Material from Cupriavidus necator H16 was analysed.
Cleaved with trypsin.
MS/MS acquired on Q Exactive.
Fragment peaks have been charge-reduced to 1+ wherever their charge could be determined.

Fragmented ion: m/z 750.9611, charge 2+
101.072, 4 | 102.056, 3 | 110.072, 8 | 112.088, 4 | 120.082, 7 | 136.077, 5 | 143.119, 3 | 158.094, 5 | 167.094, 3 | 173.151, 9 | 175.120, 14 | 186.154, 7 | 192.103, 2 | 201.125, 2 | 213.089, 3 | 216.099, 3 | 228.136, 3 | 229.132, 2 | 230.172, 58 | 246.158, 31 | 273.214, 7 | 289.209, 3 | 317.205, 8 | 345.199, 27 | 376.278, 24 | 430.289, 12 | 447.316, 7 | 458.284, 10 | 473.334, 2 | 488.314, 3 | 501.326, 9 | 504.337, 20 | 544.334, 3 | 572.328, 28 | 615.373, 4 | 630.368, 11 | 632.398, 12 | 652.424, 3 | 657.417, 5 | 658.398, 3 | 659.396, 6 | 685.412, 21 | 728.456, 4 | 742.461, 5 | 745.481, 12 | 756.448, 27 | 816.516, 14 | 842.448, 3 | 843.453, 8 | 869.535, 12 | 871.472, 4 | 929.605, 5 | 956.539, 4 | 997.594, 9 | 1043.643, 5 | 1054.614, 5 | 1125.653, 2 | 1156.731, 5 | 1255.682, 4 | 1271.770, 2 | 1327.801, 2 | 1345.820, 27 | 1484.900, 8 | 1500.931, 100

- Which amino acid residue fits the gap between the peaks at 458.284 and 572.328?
  For a gap of 114.044, the match is asparagine (N), with residue mass 114.043.

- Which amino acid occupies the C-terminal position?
  The residue is lysine (K).

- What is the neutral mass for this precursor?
  1499.908 Da, which is the difference m/z − 1.00728 multiplied by 2.

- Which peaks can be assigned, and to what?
  101.072 imm Q, 228.136 int(LN), 230.172 cleaved tag, 317.205 a1, 345.199 b1, 376.278 y1, 430.289 a2, 447.316 y2, 458.284 b2, 504.337 y3, 544.334 a3, 572.328 b3, 615.373 y4-NH3, 632.398 y4, 657.417 a4, 685.412 b4, 728.456 y5-NH3, 745.481 y5, 756.448 b5, 816.516 y6, 869.535 b6, 929.605 y7, 997.594 b7, 1043.643 y8, 1054.614 b8, 1125.653 b9, 1156.731 y9, 1500.931 prec

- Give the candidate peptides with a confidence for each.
  [TMT6plex]-DLNLALQGAK[TMT6plex] 0.99

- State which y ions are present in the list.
  y1, y2, y3, y4, y5, y6, y7, y8 and y9.

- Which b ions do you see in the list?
  b1, b2, b3, b4, b5, b6, b7, b8 and b9.

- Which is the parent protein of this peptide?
  2-hydroxy-3-oxopropionate reductase (glxR, Q0K5R3), residues 249 to 258.

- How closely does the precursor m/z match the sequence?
  The error is -0.1 ppm relative to the theoretical m/z of 750.9611.